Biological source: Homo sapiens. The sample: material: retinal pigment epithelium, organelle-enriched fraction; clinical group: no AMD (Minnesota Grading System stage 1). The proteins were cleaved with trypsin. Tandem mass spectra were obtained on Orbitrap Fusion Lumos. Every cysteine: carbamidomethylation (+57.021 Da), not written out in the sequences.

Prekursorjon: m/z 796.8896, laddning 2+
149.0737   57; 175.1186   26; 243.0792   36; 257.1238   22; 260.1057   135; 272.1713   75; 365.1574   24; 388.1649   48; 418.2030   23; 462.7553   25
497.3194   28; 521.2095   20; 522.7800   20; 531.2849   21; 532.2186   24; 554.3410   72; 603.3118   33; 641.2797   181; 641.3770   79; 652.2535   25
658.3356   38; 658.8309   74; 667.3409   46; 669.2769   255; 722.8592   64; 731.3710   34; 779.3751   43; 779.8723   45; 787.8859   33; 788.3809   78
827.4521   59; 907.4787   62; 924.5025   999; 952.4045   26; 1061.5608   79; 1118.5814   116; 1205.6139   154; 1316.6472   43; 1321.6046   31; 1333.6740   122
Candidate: MQQSGHPWSGPKPR, 0.99
Explained intensity: 93%
From protein: Peroxisomal bifunctional enzyme (EHHADH, Q08426)
Precursor neutral mass: 1591.765 Da
Order not shown by the fragments: P11-K12
Fragment matches: 175.1186 -> y1; 243.0792 -> b2-NH3; 257.1238 -> internal-QQ; 260.1057 -> b2; 272.1713 -> y2; 388.1649 -> b3; 462.7553 -> y8^2; 497.3194 -> y4; 531.2849 -> y9^2; 532.2186 -> b5; 554.3410 -> y5; 603.3118 -> y11^2; 641.2797 -> a6; 641.3770 -> y6; 652.2535 -> b6-NH3; 658.3356 -> y12-H2O^2; 658.8309 -> y12-NH3^2; 667.3409 -> y12^2; 669.2769 -> b6; 722.8592 -> y13-NH3^2; 731.3710 -> y13^2; 787.8859 -> precursor-H2O^2; 788.3809 -> precursor-NH3^2; 827.4521 -> y7; 907.4787 -> y8-NH3; 924.5025 -> y8; 952.4045 -> b8; 1061.5608 -> y9; 1118.5814 -> y10; 1205.6139 -> y11; 1316.6472 -> y12-NH3; 1321.6046 -> b12; 1333.6740 -> y12